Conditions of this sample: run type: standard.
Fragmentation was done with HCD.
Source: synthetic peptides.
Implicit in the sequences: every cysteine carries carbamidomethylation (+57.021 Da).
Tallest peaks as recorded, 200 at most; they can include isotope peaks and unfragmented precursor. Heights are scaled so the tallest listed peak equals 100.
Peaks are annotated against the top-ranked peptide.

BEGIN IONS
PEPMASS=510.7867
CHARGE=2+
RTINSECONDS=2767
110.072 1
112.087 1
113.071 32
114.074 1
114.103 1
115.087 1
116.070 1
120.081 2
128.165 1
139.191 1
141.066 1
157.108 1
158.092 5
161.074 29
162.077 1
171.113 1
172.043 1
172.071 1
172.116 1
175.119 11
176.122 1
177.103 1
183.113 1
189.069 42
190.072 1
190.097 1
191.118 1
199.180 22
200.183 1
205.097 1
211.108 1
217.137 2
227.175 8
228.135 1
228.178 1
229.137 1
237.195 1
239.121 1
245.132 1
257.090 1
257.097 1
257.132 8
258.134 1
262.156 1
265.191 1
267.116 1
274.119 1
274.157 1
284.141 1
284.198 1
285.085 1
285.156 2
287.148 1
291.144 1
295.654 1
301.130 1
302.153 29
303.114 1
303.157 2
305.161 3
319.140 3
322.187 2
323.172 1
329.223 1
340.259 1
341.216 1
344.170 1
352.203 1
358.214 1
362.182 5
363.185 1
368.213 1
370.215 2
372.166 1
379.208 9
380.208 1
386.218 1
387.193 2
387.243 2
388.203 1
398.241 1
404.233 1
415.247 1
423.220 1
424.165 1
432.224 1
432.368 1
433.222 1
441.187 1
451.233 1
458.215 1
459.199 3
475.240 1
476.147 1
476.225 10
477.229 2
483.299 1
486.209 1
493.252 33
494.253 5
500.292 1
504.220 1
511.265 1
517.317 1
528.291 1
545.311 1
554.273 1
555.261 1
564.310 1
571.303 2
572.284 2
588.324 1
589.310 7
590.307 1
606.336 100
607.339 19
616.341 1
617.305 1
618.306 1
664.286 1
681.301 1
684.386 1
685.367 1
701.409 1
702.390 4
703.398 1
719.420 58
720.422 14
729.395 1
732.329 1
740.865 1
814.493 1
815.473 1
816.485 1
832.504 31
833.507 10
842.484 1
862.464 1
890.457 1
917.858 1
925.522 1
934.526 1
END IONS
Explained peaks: 175.12: y1; 322.19: y2; 379.21: y3; 493.25: y4; 606.34: y5; 719.42: y6; 832.50: y7; 189.07: b2; 302.15: b3; 157.11: y1-H2O; 158.09: y1-NH3; 305.16: y2-NH3; 362.18: y3-NH3; 475.24: y4-H2O; 476.23: y4-NH3; 589.31: y5-NH3; 702.39: y6-NH3; 815.47: y7-NH3; 284.14: b3-H2O; 161.07: a2; 274.16: a3; 172.07: internal NG; 177.10: internal GF-CO; 199.18: internal LI-CO; 205.10: internal GF; 217.14: internal ML-CO; 227.18: internal LI; 228.14: internal LN; 245.13: internal ML; 285.16: internal LNG; 319.14: internal NGF; 340.26: internal LIL; 341.22: internal ILN; 358.21: internal MLI; 398.24: internal ILNG; 432.22: internal LNGF; 112.09: R-NH3 immonium; 120.08: F immonium; 162.08: a2 isotope; 176.12: y1 isotope; 190.07: b2 isotope; 200.18: internal LI-CO isotope; 228.18: internal LI isotope; 303.16: b3 isotope; 363.19: y3-NH3 isotope; 380.21: y3 isotope; 477.23: y4-NH3 isotope; 494.25: y4 isotope; 590.31: y5-NH3 isotope; 607.34: y5 isotope; 703.40: y6-NH3 isotope; 720.42: y6 isotope; 833.51: y7 isotope
First choice: GMLILNGFR [almost certain]
Modifications: none
Molecular formula: C46H77N13O11S
Theoretical neutral mass: 1019.5586 Da
Precursor mass error: +0.2 ppm
Explained intensity: 83%